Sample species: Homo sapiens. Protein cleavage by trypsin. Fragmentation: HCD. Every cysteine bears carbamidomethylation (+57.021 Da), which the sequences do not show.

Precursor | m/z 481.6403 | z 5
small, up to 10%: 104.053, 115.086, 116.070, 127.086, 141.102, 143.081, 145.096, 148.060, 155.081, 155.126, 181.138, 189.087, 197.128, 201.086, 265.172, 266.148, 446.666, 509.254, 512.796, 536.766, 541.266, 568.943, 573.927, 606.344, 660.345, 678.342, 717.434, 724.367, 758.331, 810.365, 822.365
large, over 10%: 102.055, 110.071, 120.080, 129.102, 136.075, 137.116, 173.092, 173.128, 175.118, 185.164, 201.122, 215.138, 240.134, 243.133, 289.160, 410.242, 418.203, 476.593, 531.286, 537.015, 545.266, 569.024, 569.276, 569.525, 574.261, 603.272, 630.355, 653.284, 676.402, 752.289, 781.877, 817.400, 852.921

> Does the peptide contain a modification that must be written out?
No, none to report.

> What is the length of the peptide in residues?
21 residues in total.

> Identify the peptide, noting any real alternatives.
LEEAEKAADESERGMKVIENR (99%)

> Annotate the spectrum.
102.055 [imm(E)], 104.053 [imm(M)], 175.118 [y_1+], 215.138 [a_2+], 243.133 [b_2+], 266.148 [y_4++], 289.160 [y_2+], 418.203 [y_3+], 531.286 [y_4+], 545.266 [y_14+++], 568.943 [y_15+++], 630.355 [y_5+], 678.342 [y_18+++], 724.367 [y_12++], 781.877 [y_13++], 817.400 [y_14++], 852.921 [y_15++]

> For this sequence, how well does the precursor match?
The computed m/z is 481.6413; the error is therefore -2.0 ppm.

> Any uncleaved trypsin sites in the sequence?
Count: 3. Location: after K6, R13 and K16.

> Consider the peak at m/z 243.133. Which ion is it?
The peak at m/z 243.133 belongs to b_2+, i.e. the first 2 residues (LE), charge 1+.

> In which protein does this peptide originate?
Tropomyosin beta chain (TPM2, P07951), residues 113 to 133; the same sequence is also encoded elsewhere (other genes: 2).